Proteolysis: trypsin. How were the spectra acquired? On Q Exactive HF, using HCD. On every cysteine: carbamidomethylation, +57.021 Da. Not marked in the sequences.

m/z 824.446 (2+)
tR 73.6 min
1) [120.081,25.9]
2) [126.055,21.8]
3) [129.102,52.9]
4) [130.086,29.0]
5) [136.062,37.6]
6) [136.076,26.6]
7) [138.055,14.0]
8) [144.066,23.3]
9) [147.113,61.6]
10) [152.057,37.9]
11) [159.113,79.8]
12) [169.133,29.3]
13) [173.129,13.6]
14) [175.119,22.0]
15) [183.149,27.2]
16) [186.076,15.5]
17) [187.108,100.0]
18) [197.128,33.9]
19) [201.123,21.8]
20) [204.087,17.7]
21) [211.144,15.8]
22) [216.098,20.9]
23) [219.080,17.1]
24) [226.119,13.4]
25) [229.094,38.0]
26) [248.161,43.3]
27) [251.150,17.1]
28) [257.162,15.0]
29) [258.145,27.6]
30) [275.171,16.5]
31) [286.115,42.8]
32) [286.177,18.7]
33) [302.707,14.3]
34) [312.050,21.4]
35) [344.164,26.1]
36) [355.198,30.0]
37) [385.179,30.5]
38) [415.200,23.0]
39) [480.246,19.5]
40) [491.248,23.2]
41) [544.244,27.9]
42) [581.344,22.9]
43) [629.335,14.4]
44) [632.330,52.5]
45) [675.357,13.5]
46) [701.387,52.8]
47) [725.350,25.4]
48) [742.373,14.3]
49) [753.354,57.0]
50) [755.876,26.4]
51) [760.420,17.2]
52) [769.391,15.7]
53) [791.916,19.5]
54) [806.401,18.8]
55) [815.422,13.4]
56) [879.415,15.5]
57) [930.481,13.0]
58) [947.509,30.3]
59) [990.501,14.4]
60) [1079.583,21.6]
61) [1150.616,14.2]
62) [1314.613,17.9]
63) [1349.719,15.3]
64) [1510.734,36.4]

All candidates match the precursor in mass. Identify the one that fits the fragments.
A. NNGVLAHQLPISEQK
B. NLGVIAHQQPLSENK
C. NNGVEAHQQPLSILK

A
Matched b and y fragment ions: 10 for A, 2 for B and 4 for C.

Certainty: confident
Peak annotations: {"147.113": "y1", "275.171": "y2", "491.248": "y4", "701.387": "y6", "1079.583": "y9", "1150.616": "y10", "229.094": "b2", "286.115": "b3", "385.179": "b4", "947.509": "b9", "129.102": "y1-H2O", "130.086": "y1-NH3", "257.162": "y2-H2O", "258.145": "y2-NH3", "930.481": "b9-NH3", "742.373": "b14-H2O^2+"}